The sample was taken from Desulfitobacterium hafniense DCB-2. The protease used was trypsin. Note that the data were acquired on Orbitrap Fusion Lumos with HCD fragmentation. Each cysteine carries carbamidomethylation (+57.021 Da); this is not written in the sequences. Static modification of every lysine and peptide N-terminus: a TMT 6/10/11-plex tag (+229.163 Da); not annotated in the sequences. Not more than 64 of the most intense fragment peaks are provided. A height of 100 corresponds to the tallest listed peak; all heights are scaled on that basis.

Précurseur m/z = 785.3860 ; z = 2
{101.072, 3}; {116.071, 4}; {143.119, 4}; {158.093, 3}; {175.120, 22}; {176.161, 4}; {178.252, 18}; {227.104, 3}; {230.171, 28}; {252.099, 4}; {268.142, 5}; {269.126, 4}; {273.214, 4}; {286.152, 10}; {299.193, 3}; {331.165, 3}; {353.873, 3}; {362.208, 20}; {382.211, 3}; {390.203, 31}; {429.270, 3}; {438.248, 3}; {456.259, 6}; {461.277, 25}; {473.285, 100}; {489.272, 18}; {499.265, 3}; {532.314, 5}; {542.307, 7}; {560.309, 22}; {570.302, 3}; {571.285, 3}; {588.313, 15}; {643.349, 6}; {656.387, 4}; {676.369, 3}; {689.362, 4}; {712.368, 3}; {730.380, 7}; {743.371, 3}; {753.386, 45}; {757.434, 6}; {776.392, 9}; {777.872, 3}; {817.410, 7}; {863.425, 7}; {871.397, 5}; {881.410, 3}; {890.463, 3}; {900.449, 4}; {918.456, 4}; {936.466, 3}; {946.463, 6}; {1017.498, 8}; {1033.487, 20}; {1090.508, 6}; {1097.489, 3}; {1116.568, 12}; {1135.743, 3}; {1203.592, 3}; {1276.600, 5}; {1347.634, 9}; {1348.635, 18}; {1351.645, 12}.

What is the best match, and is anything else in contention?
CVAM[+15.9949]SSTDGLQR [confident, 99%]

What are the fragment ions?
y1: 175.120
y4: 473.285
y5: 588.313
y6: 689.362
y7: 776.392
y8: 863.425
b1: 390.203
b2: 489.272
b3: 560.309
b6: 881.410
b8: 1097.489
y1-NH3: 158.093
y2-NH3: 286.152
y4-NH3: 456.259
y5-H2O: 570.302
y5-NH3: 571.285
y9-CH4SO: 946.463
y10-CH4SO: 1017.498
y11-CH4SO: 1116.568
b4-CH4SO: 643.349
b5-CH4SO: 730.380
b6-CH4SO: 817.410
b7-CH4SO: 918.456
b8-CH4SO: 1033.487
b9-CH4SO: 1090.508
b10-CH4SO: 1203.592
a1: 362.208
a2: 461.277
a3: 532.314
precursor-CH4SO++: 753.386
imm(Q): 101.072
cleaved tag: 230.171

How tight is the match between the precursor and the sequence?
Referenced to the computed m/z of 785.3818, the error is +5.4 ppm.